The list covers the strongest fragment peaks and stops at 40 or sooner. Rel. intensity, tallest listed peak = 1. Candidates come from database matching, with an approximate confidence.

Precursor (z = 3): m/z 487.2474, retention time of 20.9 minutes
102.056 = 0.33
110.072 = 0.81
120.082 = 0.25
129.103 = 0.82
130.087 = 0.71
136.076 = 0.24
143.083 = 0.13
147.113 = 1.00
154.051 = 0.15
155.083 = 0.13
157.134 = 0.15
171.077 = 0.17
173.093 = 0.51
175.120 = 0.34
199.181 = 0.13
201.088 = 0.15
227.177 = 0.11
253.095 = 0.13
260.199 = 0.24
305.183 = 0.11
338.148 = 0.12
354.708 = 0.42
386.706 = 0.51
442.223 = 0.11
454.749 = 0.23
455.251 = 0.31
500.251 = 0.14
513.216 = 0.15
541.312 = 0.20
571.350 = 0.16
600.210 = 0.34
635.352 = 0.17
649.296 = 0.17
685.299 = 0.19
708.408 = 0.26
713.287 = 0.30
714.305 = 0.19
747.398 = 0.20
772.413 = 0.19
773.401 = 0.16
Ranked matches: {"SM[+15.9949]NTNELIHVSAK": "90%"}
Mods: oxidation on M2; Molecular formula: C60H102N18O22S; Theoretical neutral mass: 1458.7137 Da; Precursor mass error: +4.6 ppm; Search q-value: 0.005; Protein match: Protein PET20, mitochondrial (PET20, Q99373); Residues: 197-209; Species: Saccharomyces cerevisiae; Precursor neutral mass: 1458.720 Da; Order not shown by the fragments: S1-I8, H9-V10, S11-A12
Peak assignments: E immonium 102.056, H immonium 110.072, y1-H2O 129.103, y1-NH3 130.087, y1 147.113, b2-CH4SO 171.077, y3 305.183, y5 541.312

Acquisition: The sample comes from Saccharomyces cerevisiae. The sample: material: mitochondria; genotype: fmp40 deletion; method: Orbitrap Exploris 480, DDA positive mode. The peptides result from digestion with trypsin. Fragmentation technique: HCD.